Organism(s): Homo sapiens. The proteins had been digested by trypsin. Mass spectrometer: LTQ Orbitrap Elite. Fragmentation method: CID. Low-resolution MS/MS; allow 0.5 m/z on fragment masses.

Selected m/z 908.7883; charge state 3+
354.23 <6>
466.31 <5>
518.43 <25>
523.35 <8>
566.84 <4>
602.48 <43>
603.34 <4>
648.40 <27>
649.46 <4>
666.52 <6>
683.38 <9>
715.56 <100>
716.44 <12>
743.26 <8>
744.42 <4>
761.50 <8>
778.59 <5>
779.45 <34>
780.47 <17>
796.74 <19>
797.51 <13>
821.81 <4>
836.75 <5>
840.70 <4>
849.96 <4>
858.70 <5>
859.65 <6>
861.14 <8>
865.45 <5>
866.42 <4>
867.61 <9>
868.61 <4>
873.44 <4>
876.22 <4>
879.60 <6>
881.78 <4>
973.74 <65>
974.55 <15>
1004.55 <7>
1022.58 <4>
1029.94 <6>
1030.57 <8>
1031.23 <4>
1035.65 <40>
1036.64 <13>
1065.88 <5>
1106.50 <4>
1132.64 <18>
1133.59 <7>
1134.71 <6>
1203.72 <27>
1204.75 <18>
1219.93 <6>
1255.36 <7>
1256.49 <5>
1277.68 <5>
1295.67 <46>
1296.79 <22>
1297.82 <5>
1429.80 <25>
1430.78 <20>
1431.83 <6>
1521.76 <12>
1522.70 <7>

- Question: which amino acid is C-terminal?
  R, that is, arginine.

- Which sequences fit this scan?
  EPAPAEALPQQYPEPAPAALC(+57.02)GPPPR
Estimated confidence: 99%

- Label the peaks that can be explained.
  * 518.43 = y10++
* 523.35 = y5
* 602.48 = y12++
* 648.40 = b7-H2O
* 649.46 = b7-H2O isotope
* 666.52 = b7
* 683.38 = y6
* 715.56 = y14++
* 761.50 = b14++ or b8-H2O
* 779.45 = b8
* 780.47 = b8 isotope
* 796.74 = y15++
* 861.14 = y16++
* 867.61 = y8
* 868.61 = y8 isotope
* 973.74 = y18++
* 1004.55 = b10
* 1035.65 = y10
* 1036.64 = y10 isotope
* 1065.88 = y20++
* 1106.50 = y11
* 1132.64 = b11
* 1133.59 = b11 isotope
* 1203.72 = y12
* 1204.75 = y12 isotope
* 1277.68 = b12-H2O
* 1295.67 = b12
* 1296.79 = b12 isotope
* 1429.80 = y14
* 1430.78 = y14 isotope
* 1521.76 = b14
* 1522.70 = b14 isotope

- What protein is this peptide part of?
  Interferon regulatory factor 2-binding protein 1 (IRF2BP1, Q8IU81), residues 343 to 368.